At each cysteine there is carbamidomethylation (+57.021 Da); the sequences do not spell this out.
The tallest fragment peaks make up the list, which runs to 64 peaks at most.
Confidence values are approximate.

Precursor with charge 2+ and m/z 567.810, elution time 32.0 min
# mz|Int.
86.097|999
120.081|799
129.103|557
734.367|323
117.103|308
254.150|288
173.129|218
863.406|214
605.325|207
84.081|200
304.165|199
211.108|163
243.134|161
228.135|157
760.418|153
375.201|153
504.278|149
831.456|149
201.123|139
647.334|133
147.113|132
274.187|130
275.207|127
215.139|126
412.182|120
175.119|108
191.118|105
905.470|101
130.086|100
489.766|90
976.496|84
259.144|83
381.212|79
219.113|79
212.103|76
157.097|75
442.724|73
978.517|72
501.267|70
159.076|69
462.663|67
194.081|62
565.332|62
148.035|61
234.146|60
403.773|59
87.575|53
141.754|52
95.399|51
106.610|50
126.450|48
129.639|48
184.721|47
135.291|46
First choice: GVFAIQEDKK
Match probability: 0.99
Molecular formula: C51H83N13O16 | Calculated mass: 1133.6081 Da | Matched intensity: 50% | Cleavages seen: 6 of 9 | Protein match: NADH-cytochrome b5 reductase (LOC127359285, A0A8C4I1R2) | Residues: 168-177 | Protein's organism: Dicentrarchus labrax | Stretches of unproven order: G1-V2, Q6-D8
Explained peaks: 86.097 Imm-L/I, 120.081 Imm-F, 129.103 a2, 84.081 Imm-K-17, 304.165 b3, 760.418 y6, 375.201 b4, 831.456 y7, 647.334 y5, 147.113 y1, 275.207 y2, 191.118 int(FA-28), 130.086 y1-17, 489.766 y8^2, 219.113 int(FA), 157.097 b2, 978.517 y8, 501.267 y4-18

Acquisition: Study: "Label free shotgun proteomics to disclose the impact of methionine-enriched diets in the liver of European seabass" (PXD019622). Material from Dicentrarchus labrax was analysed. The protease used was trypsin. MS instrument: Q Exactive.